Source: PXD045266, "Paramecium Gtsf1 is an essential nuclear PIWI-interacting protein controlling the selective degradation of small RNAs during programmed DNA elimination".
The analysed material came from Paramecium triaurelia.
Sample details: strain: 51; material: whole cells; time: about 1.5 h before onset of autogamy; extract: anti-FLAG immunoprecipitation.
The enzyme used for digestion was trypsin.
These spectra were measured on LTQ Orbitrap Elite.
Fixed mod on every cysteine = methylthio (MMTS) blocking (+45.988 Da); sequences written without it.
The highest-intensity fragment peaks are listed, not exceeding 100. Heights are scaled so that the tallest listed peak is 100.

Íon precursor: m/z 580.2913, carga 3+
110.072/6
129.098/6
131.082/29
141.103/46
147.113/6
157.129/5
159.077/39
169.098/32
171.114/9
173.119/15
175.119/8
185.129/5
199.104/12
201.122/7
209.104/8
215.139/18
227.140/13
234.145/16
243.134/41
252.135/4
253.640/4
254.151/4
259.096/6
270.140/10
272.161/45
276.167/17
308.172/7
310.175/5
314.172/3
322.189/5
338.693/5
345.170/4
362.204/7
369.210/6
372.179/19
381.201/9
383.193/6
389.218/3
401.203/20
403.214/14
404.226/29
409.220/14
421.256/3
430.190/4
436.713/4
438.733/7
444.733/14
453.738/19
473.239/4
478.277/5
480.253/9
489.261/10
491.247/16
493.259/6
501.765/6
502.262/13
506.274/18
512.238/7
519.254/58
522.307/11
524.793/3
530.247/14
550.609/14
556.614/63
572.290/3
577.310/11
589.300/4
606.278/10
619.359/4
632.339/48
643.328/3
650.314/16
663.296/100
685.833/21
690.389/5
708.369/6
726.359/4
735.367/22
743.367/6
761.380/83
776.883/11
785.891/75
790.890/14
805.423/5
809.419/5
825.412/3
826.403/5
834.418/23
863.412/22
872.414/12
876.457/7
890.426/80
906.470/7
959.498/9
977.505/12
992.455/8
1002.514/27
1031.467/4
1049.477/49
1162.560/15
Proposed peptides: {"APTVAHIGETVGDEQSK": "99%"}
Molecular formula: C73H119N21O28 | Calculated mass: 1737.8533 Da | Error: -0.7 ppm | Bonds covered: 16 of 16 | Precursor neutral mass: 1737.852 Da | Order taken from the database: none
Matched peaks: y1+ at 147.113 | y2+ at 234.145 | y3+ at 362.204 | y4+ at 491.247 | y5+ at 606.278 | y6+ at 663.296 | y8+ at 863.412 | y9+ at 992.455 | y10+ at 1049.477 | y11+ at 1162.560 | y12++ at 650.314 | y13++ at 685.833 | y14++ at 735.367 | y15++ at 785.891 | y16++ at 834.418 | y16+++ at 556.614 | b2+ at 169.098 | b4+ at 369.210 | b6+ at 577.310 | b7+ at 690.389 | b9+ at 876.457 | b9++ at 438.733 | b10+ at 977.505 | b10++ at 489.261 | y4-H2O+ at 473.239 | y10-H2O+ at 1031.467 | y14-H2O++ at 726.359 | y15-H2O++ at 776.883 | y16-H2O++ at 825.412 | b3-H2O+ at 252.135 | b10-H2O+ at 959.498 | b10-H2O++ at 480.253 | a2+ at 141.103 | TVA-H2O internal at 254.151 | TVA internal at 272.161 | VAH internal at 308.172 | AHI internal at 322.189 | IGET internal at 401.203 | TVAH internal at 409.220 | VAHI internal at 421.256 | PTVAH internal at 506.274 | PTVAHI internal at 619.359 | imm H at 110.072